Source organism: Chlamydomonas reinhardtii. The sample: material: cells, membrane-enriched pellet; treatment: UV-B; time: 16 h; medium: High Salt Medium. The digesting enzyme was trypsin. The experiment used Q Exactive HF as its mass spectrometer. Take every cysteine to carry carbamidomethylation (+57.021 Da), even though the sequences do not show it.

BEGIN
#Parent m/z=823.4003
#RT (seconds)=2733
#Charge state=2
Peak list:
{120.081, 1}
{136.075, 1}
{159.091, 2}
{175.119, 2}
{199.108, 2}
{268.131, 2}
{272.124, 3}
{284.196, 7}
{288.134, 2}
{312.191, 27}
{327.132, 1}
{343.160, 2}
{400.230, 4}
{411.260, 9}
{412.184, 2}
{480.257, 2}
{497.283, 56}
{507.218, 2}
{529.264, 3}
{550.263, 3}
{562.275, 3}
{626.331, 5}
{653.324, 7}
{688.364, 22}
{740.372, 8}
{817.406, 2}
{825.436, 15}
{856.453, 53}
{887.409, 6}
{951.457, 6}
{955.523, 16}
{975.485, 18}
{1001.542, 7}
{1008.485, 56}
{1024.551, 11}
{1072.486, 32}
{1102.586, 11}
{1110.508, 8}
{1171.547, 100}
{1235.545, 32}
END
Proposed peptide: [Formyl]-VALVYGQM[Oxidation]NEPPGAR 90%
Elemental formula: C71H112N20O23S; Mass error: -4.2 ppm; Matched intensity: 63%; Bonds covered: 10 of 14; Measured neutral mass: 1644.786 Da
Fragment matches:
136.075 Y immonium
175.119 y1
199.108 b2
284.196 a3
312.191 b3
400.230 y4
411.260 b4
480.257 y5-NH3
497.283 y5
626.331 y6
740.372 y7
887.409 y8
1008.485 y10-CH4SO
1072.486 y10
1171.547 y11-CH4SO
1235.545 y11